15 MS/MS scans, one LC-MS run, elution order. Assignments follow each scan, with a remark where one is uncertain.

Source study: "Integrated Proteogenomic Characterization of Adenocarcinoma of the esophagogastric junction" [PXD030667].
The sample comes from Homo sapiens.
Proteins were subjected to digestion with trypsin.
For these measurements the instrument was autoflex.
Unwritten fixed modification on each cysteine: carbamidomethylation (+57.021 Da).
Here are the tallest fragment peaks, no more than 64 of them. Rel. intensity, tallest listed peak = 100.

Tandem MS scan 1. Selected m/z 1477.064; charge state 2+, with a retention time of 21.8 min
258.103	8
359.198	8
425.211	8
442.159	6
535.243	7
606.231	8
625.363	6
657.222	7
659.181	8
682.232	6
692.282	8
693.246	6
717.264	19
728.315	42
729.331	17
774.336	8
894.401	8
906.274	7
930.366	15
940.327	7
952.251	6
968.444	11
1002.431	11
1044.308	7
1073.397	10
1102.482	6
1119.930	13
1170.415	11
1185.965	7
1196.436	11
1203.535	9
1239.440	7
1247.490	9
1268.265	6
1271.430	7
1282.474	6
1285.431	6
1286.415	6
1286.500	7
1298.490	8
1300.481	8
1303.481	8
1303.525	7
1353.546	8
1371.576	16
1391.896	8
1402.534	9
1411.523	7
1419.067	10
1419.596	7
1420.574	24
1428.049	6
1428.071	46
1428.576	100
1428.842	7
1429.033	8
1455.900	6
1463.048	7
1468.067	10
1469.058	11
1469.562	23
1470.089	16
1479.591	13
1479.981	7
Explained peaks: y3 at 425.211, y6 at 728.315, y8 at 930.366, y12 at 1303.525, y22(2+) at 1247.490, b6 at 717.264, b11 at 1286.415, y12-NH3 at 1286.500, y23-NH3(2+) at 1303.481, b4-H2O at 442.159, b10-H3PO4 at 1073.397, p-H3PO4(2+) at 1428.071, p-H2O(2+) at 1468.067, p-H3PO4(2+)+i at 1428.576
Possible peptides:
- DQSEQETS[Phospho]DADQHVTSNASDSESSYR (leaning)
- DQSEQET[Phospho]SDADQHVTSNASDSESSYR (doubtful)
Localization is not certain.

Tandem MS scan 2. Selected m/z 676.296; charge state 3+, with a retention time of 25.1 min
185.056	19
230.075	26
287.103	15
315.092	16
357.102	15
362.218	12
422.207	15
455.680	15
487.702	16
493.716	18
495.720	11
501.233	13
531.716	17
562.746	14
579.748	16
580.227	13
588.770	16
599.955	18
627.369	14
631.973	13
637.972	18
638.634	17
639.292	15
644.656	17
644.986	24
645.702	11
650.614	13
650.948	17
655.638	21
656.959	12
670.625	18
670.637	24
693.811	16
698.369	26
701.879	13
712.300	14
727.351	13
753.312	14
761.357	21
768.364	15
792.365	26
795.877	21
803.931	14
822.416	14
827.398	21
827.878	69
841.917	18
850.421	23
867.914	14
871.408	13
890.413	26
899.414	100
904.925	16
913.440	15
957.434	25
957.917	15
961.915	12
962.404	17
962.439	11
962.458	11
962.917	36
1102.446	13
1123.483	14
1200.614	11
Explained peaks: y7 at 890.413, y11(2+) at 727.351, y13(2+) at 827.398, y15(2+) at 899.414, b2 at 230.075, b3 at 287.103, b9(2+) at 495.720, y15-H3PO4(2+) at 850.421, b4-NH3 at 357.102, b7-H2O at 712.300, b15-H3PO4(2+) at 827.878, p-NH3(3+) at 670.625
Possible peptides:
- NDGSAERPYFM[Oxidation]SS[Phospho]TLKK (tentative)
- NDGSAERPYFM[Oxidation]S[Phospho]STLKK (doubtful)
- NDGSAERPYFM[Oxidation]SST[Phospho]LKK (doubtful)
Localization is not certain.

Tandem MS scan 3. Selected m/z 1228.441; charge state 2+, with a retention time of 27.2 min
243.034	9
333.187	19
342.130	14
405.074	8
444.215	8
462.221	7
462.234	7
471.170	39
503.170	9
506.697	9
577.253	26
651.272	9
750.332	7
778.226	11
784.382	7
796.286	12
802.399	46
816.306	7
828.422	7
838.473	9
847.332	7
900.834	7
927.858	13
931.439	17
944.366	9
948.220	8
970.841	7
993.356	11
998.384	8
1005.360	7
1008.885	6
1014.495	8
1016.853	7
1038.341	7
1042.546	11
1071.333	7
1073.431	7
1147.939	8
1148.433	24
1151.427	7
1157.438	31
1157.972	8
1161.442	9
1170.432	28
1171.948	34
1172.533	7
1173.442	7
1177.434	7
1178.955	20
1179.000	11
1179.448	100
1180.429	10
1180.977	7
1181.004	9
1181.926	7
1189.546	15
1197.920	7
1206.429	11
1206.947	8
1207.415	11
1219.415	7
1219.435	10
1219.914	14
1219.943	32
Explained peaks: y3 at 333.187, y4 at 462.234, y5 at 577.253, y7 at 802.399, y8 at 931.439, y10 at 1189.546, y4-H2O at 444.215, y7-H2O at 784.382, p-H3PO4(2+) at 1179.448, p-H2O(2+) at 1219.435, p-NH3(2+) at 1219.943
Possible peptides:
- EGEEPTVY[Phospho]S[Phospho]DEEEPKDESAR (tentative)
- EGEEPT[Phospho]VYS[Phospho]DEEEPKDESAR (doubtful)
- EGEEPT[Phospho]VY[Phospho]SDEEEPKDESAR (doubtful)
Localization is not certain.

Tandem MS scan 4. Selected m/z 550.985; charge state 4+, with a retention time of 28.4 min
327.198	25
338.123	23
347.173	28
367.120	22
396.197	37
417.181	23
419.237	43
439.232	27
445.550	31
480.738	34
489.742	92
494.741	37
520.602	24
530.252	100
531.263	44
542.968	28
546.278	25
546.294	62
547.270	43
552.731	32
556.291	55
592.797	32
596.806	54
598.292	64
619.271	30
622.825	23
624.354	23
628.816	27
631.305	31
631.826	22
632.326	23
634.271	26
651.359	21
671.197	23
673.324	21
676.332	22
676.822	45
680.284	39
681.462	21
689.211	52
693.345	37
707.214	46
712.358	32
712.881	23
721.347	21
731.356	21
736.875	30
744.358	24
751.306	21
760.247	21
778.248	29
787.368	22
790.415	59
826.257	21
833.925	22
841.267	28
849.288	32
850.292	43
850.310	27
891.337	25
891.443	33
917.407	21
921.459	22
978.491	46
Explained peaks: y3 at 419.237, y4 at 556.291, y5 at 693.345, y5(2+) at 347.173, y6 at 790.415, y7 at 891.443, y8 at 978.491, y8(2+) at 489.742, y9(2+) at 546.294, y10(2+) at 596.806, y11(2+) at 676.822, b6 at 707.214, b7 at 778.248, b8 at 849.288, y5-NH3 at 676.332, y8-H2O(2+) at 480.738, b6-H2O at 689.211, b7-H3PO4 at 680.284, b7-H2O at 760.247, b8-H3PO4 at 751.306
Possible peptides:
- S[Phospho]HSMPSAACTISTPHHPFR (tentative)
- SHS[Phospho]MPSAACTISTPHHPFR (doubtful)
Localization is not certain.

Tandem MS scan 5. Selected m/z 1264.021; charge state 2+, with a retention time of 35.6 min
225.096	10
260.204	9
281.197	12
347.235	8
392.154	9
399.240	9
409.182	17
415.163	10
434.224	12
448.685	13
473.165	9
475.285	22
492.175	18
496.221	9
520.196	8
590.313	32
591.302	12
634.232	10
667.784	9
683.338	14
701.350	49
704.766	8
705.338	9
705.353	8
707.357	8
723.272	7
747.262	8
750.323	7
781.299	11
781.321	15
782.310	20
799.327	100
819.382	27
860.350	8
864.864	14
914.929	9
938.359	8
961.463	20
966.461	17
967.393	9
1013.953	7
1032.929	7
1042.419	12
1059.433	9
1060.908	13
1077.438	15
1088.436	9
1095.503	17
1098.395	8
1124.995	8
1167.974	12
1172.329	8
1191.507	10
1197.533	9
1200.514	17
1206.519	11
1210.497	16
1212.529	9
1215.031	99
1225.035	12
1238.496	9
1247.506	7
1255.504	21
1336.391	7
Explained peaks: y3 at 347.235, y4 at 475.285, y5 at 590.313, y6 at 705.338, y7 at 819.382, y8 at 966.461, y9 at 1095.503, y14(2+) at 864.864, b3 at 409.182, b4 at 496.221, b7 at 799.327, b9 at 1059.433, b13(2+) at 781.299, b3-NH3 at 392.154, b7-H3PO4 at 701.350, b7-H2O at 781.321, b7-NH3 at 782.310, b9-H3PO4 at 961.463, b9-NH3 at 1042.419, b12-H3PO4(2+) at 667.784, p-H3PO4(2+) at 1215.031, p-NH3(2+) at 1255.504, internal NDDQ at 473.165, internal FNDD at 492.175, internal PYEED at 634.232
Possible peptides:
- KLS[Phospho]SSSEPYEEDEFNDDQSIK (tentative)
- KLSS[Phospho]SSEPYEEDEFNDDQSIK (doubtful)
- KLSSS[Phospho]SEPYEEDEFNDDQSIK (doubtful)
- KLSSSS[Phospho]EPYEEDEFNDDQSIK (doubtful)
Localization is not certain.

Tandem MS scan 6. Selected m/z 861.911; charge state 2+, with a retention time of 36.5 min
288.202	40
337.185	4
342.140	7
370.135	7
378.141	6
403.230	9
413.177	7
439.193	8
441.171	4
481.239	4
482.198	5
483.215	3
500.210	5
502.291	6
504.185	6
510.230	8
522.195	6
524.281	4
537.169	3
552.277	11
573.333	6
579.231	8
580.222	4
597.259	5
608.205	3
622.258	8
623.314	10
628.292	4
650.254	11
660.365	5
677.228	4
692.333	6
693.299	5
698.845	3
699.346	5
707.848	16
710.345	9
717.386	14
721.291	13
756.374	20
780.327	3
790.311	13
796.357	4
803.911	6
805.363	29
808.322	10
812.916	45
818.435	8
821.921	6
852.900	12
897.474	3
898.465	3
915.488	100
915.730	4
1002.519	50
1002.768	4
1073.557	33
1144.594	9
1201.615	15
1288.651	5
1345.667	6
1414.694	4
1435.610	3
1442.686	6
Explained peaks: y2 at 288.202, y3 at 403.230, y5 at 573.333, y6 at 660.365, y7 at 717.386, y8 at 818.435, y9 at 915.488, y10 at 1002.519, y11 at 1073.557, y12 at 1144.594, y13 at 1201.615, y14 at 1288.651, y15 at 1345.667, y17(2+) at 805.363, b3 at 378.141, b5 at 522.195, b7 at 650.254, b8 at 721.291, b9 at 808.322, b16 at 1435.610, y9-H2O at 897.474, y9-NH3 at 898.465, y16-H3PO4 at 1414.694, y16-H3PO4(2+) at 707.848, y17-H3PO4(2+) at 756.374, y17-H2O(2+) at 796.357, b4-H3PO4 at 337.185, b5-H2O at 504.185, b6-H3PO4 at 481.239, b7-H3PO4 at 552.277, b8-H3PO4 at 623.314, b9-H3PO4 at 710.345, b9-H2O at 790.311, a7 at 622.258, a8 at 693.299, a9 at 780.327, p-H3PO4(2+) at 812.916, p-H2O(2+) at 852.900, internal PS[Phospho]GSGA at 537.169
Possible peptides:
- LPS[Phospho]GSGAASPTGSAVDIR (confident)

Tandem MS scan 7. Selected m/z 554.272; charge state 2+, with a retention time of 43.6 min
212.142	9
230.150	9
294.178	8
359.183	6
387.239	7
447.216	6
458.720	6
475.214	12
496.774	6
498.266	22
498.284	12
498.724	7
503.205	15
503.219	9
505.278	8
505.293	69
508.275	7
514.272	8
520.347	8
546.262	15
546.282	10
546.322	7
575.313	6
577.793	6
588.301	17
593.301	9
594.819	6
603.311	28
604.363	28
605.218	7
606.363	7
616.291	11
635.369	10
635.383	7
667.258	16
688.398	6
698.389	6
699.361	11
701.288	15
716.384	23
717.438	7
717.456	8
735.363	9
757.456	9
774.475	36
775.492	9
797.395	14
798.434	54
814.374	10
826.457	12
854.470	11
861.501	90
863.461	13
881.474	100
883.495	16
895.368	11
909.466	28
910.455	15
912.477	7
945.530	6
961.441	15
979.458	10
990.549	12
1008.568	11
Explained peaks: y2 at 294.178, y4 at 520.347, y5 at 635.383, y6 at 798.434, y7 at 979.458, b5 at 701.288, b6 at 814.374, b7 at 961.441, y7-H3PO4 at 881.474, b2-H3PO4 at 212.142, b5-H3PO4 at 603.311, b6-H3PO4 at 716.384, b7-H3PO4 at 863.461, p-H3PO4(2+) at 505.293
Possible peptides:
- KT[Phospho]YDLLFK (confident)

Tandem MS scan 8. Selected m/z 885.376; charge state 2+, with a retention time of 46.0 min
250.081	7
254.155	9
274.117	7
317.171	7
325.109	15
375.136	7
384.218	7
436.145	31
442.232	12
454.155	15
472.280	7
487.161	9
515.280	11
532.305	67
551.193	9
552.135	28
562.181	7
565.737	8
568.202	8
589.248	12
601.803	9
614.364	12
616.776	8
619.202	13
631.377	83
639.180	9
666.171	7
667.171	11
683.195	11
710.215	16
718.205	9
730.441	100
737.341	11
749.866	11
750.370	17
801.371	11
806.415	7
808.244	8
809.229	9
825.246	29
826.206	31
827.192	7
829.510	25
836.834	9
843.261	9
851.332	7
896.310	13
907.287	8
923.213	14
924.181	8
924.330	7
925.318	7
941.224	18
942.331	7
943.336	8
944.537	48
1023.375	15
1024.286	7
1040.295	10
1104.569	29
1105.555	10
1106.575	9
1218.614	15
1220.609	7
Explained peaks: y5 at 532.305, y6 at 631.377, y7 at 730.441, y8 at 829.510, y9 at 944.537, y10 at 1104.569, y11 at 1218.614, b5 at 552.135, b6 at 666.171, b7 at 826.206, b8 at 941.224, b9 at 1040.295, y5-NH3 at 515.280, y14-H3PO4(2+) at 737.341, b4-H3PO4 at 325.109, b5-H3PO4 at 454.155, b6-H3PO4 at 568.202, b8-H3PO4 at 843.261, b8-H2O at 923.213, b9-H3PO4 at 942.331
Possible peptides:
- [Gln->pyro-Glu]-QSS[Phospho]GENCDVVVNTLGK (tentative)
- [Gln->pyro-Glu]-QS[Phospho]SGENCDVVVNTLGK (tentative)
Localization is not certain.

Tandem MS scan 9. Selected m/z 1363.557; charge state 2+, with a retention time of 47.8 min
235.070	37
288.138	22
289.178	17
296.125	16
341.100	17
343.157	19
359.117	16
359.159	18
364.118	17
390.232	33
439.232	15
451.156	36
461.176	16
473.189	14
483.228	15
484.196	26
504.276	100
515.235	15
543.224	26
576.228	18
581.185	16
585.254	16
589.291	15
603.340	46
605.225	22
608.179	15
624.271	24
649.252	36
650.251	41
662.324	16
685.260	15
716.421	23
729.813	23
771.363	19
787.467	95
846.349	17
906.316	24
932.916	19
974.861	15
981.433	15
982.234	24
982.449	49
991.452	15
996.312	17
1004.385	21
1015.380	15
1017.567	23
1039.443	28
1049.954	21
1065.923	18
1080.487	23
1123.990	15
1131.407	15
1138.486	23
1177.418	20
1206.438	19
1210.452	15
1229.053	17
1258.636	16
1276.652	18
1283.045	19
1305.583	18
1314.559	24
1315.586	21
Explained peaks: y4 at 390.232, y5 at 504.276, y6 at 603.340, y7 at 716.421, y8 at 787.467, y10 at 1017.567, y19(2+) at 1039.443, y21(2+) at 1138.486, b2 at 235.070, b3 at 364.118, b4 at 451.156, b6 at 649.252, b8 at 906.316, y12-NH3 at 1258.636, b6-CH4SO at 585.254, b12-H3PO4 at 1206.438, p-H3PO4(2+) at 1314.559, internal PTPCS at 543.224
Possible peptides:
- M[Oxidation]SESPTPCSGSS[Phospho]FEETEALVNTAAK (doubtful)
- M[Oxidation]SESPTPCSGS[Phospho]SFEETEALVNTAAK (doubtful)
- M[Oxidation]SESPTPCSGSSFEET[Phospho]EALVNTAAK (doubtful)
- M[Oxidation]SESPTPCS[Phospho]GSSFEETEALVNTAAK (doubtful)
Localization is not certain.

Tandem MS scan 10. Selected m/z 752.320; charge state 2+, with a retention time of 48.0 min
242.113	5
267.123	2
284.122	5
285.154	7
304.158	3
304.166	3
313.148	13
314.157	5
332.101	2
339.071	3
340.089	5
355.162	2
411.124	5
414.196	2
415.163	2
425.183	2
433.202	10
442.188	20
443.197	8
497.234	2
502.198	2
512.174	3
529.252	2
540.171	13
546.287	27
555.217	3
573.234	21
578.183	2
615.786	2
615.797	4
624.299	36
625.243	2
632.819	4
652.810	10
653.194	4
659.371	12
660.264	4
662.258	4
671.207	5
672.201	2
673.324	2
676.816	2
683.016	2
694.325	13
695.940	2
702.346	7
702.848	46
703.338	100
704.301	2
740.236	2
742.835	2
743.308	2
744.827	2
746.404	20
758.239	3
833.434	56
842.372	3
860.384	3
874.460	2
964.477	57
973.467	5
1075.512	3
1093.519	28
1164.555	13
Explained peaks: y2 at 304.158, y3 at 433.202, y4 at 546.287, y5 at 659.371, y6 at 746.404, y7 at 833.434, y8 at 964.477, y9 at 1093.519, y10 at 1164.555, b3 at 340.089, b4 at 411.124, b5 at 540.171, b6 at 671.207, b7 at 758.239, y4-NH3 at 529.252, y9-H2O at 1075.512, y11-H3PO4(2+) at 624.299, y12-H3PO4(2+) at 652.810, b3-H3PO4 at 242.113, b4-H3PO4 at 313.148, b5-H3PO4 at 442.188, b6-H3PO4 at 573.234, b6-H2O at 653.194, b7-H3PO4 at 660.264, b7-H2O at 740.236, b9-H3PO4 at 860.384, b10-H3PO4 at 973.467, a5 at 512.174, p-H3PO4(2+) at 703.338, p-H2O(2+) at 743.308
Possible peptides:
- TGT[Phospho]AEMSSILEER (fairly confident)
- T[Phospho]GTAEMSSILEER (doubtful)
Localization is not certain.

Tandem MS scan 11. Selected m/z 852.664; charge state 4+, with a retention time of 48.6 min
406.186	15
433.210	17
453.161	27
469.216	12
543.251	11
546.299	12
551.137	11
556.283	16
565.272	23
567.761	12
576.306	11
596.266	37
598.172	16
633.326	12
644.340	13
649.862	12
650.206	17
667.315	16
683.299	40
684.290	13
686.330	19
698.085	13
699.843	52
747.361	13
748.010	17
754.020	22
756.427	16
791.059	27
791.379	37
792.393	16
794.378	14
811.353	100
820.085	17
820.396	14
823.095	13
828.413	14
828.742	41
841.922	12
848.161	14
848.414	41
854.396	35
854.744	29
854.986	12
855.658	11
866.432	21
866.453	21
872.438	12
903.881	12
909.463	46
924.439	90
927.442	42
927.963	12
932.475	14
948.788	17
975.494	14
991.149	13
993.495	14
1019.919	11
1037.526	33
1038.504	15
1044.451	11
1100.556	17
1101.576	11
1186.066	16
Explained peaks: y3 at 433.210, y4 at 596.266, y5 at 683.299, y6 at 811.353, y6(2+) at 406.186, y7 at 924.439, y8 at 1037.526, y19(2+) at 1100.556, y26(3+) at 991.149, b5 at 565.272, b19(3+) at 686.330, b22(2+) at 1186.066, b22(3+) at 791.059, b23(3+) at 828.742, b24(3+) at 866.432, p-H2O(4+) at 848.161, p-NH3(4+) at 848.414
Possible peptides:
- TPTHQPPKPGS[Phospho]PGRPACPLSNLLLQSYEER (leaning)
- T[Phospho]PTHQPPKPGSPGRPACPLSNLLLQSYEER (doubtful)
Localization is not certain.

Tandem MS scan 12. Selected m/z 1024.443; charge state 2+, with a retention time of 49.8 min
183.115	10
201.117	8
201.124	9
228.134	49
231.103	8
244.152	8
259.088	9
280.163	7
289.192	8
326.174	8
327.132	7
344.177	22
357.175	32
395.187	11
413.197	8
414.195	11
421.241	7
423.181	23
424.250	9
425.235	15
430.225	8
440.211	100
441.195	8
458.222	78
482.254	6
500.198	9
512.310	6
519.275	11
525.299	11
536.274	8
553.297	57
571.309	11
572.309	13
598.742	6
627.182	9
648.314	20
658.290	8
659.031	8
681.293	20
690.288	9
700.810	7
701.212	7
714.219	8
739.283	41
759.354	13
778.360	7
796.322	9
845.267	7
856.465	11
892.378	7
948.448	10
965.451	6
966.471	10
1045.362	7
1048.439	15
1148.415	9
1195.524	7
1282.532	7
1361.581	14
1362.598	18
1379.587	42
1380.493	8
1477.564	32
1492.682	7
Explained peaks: y5 at 519.275, y6 at 648.314, y8 at 892.378, y12 at 1380.493, y13 at 1477.564, y13(2+) at 739.283, b2 at 228.134, b3 at 357.175, b4 at 458.222, b5 at 571.309, y2-NH3 at 201.124, y7-H2O at 759.354, y10-H3PO4 at 1048.439, y11-H3PO4 at 1195.524, y12-H3PO4 at 1282.532, y13-H3PO4 at 1379.587, y13-H3PO4(2+) at 690.288, y14-H3PO4 at 1492.682, b4-H2O at 440.211, b4-NH3 at 441.195, b5-H2O at 553.297, a4 at 430.225, internal LET at 344.177, internal PSFSS[Phospho]D at 701.212
Possible peptides:
- NLETLPSFSS[Phospho]DEEDSVAK (tentative)
- NLETLPSFS[Phospho]SDEEDSVAK (tentative)
Localization is not certain.

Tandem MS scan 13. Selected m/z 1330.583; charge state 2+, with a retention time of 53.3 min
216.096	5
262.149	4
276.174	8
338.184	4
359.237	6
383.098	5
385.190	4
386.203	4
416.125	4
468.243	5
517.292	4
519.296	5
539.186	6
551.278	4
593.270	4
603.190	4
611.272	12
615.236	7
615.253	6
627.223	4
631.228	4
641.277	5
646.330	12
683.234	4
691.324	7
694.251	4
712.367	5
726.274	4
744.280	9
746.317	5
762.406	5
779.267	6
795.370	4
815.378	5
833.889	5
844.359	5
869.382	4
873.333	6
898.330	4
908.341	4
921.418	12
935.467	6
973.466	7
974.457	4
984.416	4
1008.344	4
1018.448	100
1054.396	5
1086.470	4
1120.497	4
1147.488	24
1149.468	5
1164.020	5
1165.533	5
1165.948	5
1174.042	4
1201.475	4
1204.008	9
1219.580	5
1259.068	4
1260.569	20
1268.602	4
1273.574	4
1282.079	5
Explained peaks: y4 at 517.292, y5 at 646.330, y8 at 1018.448, y9 at 1147.488, y10 at 1260.569, y13(2+) at 795.370, y23(2+) at 1273.574, b2 at 216.096, b3 at 383.098, b5 at 539.186, y3-H2O at 386.203, y22-H3PO4(2+) at 1174.042, b9-NH3 at 898.330, b11-H3PO4 at 973.466, b11-NH3 at 1054.396, internal PCDEIE at 744.280
Possible peptides:
- NTS[Phospho]VGSTSTGVESILEPCDEIEQK (tentative)
- NTSVGSTS[Phospho]TGVESILEPCDEIEQK (doubtful)
- NTSVGSTSTGVES[Phospho]ILEPCDEIEQK (doubtful)
- NTSVGS[Phospho]TSTGVESILEPCDEIEQK (doubtful)
Localization is not certain.

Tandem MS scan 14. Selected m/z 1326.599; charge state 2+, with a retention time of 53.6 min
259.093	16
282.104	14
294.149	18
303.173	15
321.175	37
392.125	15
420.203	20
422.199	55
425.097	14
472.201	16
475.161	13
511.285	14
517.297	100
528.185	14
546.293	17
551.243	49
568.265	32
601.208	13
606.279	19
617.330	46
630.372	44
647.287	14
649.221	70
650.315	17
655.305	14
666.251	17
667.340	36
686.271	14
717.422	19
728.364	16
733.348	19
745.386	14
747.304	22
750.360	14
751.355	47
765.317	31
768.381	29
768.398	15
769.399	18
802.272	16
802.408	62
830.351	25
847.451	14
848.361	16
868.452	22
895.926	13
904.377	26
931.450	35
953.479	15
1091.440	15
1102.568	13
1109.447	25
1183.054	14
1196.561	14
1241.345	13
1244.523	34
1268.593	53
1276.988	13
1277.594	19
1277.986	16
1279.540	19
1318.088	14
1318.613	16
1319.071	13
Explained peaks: y2 at 303.173, y5 at 546.293, y6 at 617.330, y7 at 745.386, y8 at 802.408, y9 at 931.450, b6 at 765.317, y7-NH3 at 728.364, b5-H3PO4 at 568.265, b5-NH3 at 649.221, b6-H3PO4 at 667.340, b6-H2O at 747.304, b7-H3PO4 at 768.381, p-H3PO4(2+) at 1277.594, internal PADLEC at 686.271
Possible peptides:
- QLS[Phospho]QEVTPADLECGLEGQAGSVQR (fairly confident)

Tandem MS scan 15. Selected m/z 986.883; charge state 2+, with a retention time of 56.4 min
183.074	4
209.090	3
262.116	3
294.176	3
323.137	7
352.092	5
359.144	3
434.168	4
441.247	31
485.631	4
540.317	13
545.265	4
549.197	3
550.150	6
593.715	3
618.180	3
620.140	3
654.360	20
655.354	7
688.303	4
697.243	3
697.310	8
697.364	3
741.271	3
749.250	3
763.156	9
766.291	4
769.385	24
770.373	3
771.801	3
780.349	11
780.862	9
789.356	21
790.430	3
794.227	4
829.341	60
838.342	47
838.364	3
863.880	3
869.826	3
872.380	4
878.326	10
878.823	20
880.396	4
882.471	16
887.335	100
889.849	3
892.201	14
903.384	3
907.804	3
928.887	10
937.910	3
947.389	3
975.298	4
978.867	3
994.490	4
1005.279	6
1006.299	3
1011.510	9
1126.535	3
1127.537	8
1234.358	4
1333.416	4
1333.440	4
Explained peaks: y2 at 294.176, y3 at 441.247, y4 at 540.317, y5 at 654.360, y6 at 769.385, y7 at 882.471, y8 at 1011.510, y9 at 1126.535, y14(2+) at 887.335, y8-NH3 at 994.490, y14-H3PO4(2+) at 838.342, y14-H2O(2+) at 878.326, y14-NH3(2+) at 878.823, b2-NH3 at 183.074, b7-H3PO4 at 749.250, internal PSS[Phospho] at 352.092, internal PSS[Phospho]S[Phospho]ED at 763.156
Possible peptides:
- AQPSS[Phospho]S[Phospho]EDELDNVFFK (tentative)
- AQPS[Phospho]SS[Phospho]EDELDNVFFK (doubtful)
- AQPS[Phospho]S[Phospho]SEDELDNVFFK (doubtful)
Localization is not certain.